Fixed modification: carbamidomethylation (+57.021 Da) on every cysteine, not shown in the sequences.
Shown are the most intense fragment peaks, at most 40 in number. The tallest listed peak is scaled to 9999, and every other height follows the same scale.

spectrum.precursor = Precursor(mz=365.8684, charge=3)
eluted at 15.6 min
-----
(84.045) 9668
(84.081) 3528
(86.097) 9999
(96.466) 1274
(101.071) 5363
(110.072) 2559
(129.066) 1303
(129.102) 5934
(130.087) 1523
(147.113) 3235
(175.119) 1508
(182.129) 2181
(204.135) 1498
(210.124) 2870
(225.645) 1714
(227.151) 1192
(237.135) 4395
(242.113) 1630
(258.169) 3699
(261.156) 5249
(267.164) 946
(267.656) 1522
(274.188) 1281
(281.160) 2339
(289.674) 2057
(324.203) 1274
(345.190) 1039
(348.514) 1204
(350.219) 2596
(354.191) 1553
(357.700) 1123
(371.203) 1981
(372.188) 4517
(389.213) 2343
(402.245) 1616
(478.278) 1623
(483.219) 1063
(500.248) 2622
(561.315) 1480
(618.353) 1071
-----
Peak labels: y1 = 147.11 | y2 = 204.14 | y3 = 261.16 | y4 = 389.21 | b2 = 237.14 | b3 = 350.22 | b4 = 478.28 | y1-H2O = 129.10 | y1-NH3 = 130.09 | y4-H2O = 371.20 | y4-NH3 = 372.19 | y5-NH3 = 500.25 | b5-H2O = 561.32 | b5-H2O 2+ = 281.16 | b6-H2O 2+ = 345.19 | imm. Q-NH3 = 84.05 | imm. K-NH3 = 84.08 | imm. L/I = 86.10 | imm. Q = 101.07 | imm. H = 110.07
Rank 1: VHLQTQQGGK
ID confidence: 0.99
Modifications: none | Precursor mass error: +0.1 ppm | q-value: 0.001 | Protein's organism: Pristionchus pacificus | Precursor neutral mass: 1094.583 Da | Stretches of unproven order: V1-H2, T5-Q6

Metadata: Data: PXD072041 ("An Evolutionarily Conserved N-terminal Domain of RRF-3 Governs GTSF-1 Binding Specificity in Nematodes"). Organisms in this study: Caenorhabditis briggsae and Pristionchus pacificus. Gravid adult lysate immunoprecipitation; short SDS-PAGE run, in-gel trypsin digestion, StageTip desalting; nano-LC C18 94 min gradient on Q Exactive Plus, top 10 data-dependent acquisition, label-free quantification with MaxQuant. Recorded for this sample: material: whole animals (gravid adults); genotype: wild type; treatment: IgG control (rabbit IgG); time: adult; extract: immunoprecipitation. Protease: trypsin. Note that the data were acquired on Q Exactive Plus with HCD fragmentation.